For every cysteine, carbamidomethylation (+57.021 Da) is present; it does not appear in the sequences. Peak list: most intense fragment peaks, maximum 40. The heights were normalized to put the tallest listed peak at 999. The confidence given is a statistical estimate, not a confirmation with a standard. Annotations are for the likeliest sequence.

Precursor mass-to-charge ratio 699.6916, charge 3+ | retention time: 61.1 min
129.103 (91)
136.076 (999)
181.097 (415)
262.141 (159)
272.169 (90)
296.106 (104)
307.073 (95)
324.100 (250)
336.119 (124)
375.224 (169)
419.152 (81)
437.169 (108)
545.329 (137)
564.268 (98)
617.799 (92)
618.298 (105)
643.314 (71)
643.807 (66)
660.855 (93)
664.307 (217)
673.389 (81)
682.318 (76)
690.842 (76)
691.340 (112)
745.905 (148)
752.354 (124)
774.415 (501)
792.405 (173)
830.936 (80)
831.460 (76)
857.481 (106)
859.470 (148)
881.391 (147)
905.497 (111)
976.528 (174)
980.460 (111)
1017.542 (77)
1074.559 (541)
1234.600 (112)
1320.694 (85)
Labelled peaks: 136.076 is Y immonium; 336.119 is b(3); 419.152 is b(4)-H2O; 437.169 is b(4); 660.855 is y(12)++; 664.307 is b(7); 745.905 is y(14)++; 774.415 is y(15)++; 792.405 is y(6); 905.497 is y(7); 976.528 is y(8); 1320.694 is y(12)
Potential peptides:
1) YGDTIGGIGSSIAIKPDSW(kyn)R (0.35)
2) other (0.65)
Precursor neutral mass: 2096.053 Da

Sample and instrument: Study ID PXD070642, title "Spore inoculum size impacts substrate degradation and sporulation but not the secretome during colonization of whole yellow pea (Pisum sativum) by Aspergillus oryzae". Species in the dataset: Lathyrus oleraceus and Aspergillus oryzae RIB40. The sample: material: aqueous extract of colonized pea; time: 7 days; medium: whole yellow pea (solid-state fermentation). Proteins were cut into peptides with trypsin. The mass spectrometer was Orbitrap Exploris 480.